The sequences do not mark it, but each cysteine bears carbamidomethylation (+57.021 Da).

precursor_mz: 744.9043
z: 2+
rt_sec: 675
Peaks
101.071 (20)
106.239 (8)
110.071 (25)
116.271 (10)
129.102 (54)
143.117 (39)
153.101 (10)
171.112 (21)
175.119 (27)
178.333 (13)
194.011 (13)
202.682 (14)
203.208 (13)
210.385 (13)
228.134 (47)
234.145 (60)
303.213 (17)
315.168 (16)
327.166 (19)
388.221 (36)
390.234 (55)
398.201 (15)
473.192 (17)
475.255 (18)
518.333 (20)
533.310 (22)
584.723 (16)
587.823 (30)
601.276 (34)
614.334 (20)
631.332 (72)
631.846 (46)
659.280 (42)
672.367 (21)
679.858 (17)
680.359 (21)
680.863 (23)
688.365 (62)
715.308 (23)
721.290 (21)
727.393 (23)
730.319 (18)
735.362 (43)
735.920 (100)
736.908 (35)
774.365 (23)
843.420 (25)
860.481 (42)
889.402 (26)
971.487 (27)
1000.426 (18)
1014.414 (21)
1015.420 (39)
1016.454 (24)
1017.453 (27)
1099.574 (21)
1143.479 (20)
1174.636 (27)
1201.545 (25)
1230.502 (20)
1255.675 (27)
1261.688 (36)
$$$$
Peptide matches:
1. LNSGEKDVQKGVSK [99%]
Modifications: none
Formula: C62H109N19O23
Theoretical neutral mass: 1487.7944 Da
Precursor mass error: -0.2 ppm
Explained intensity: 40%
Backbone bonds with an ion: 8 of 13
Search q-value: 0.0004
Protein: Semenogelin-2 (SEMG2, Q02383)
Observed mass: 1487.794 Da
Residues the ladder does not order: G4-K6, D7-V8, G11-V12, S13-K14
Annotated peaks: {"imm. Q": 101.071, "y1-H2O": 129.102, "b2": 228.134, "y2": 234.145, "b3": 315.168, "y4": 390.234, "y5": 518.333, "y11(2+)": 587.823, "y12(2+)": 631.332, "y13-NH3(2+)": 679.858, "y13-NH3(2+) isotope": 680.359, "y13-NH3(2+) 2nd isotope": 680.863, "y13(2+)": 688.365, "b8": 843.420, "y8": 860.481, "b9": 971.487, "b10": 1099.574, "y11": 1174.636, "b12": 1255.675, "y12": 1261.688}

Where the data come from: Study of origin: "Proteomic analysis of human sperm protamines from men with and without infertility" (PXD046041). Sample source (organism): Homo sapiens. Recorded for this sample: material: sperm; extract: acid-extracted protamines, gel bands of protamine 1 and 2. The proteins were cleaved with trypsin. The instrument used was Orbitrap Fusion Lumos.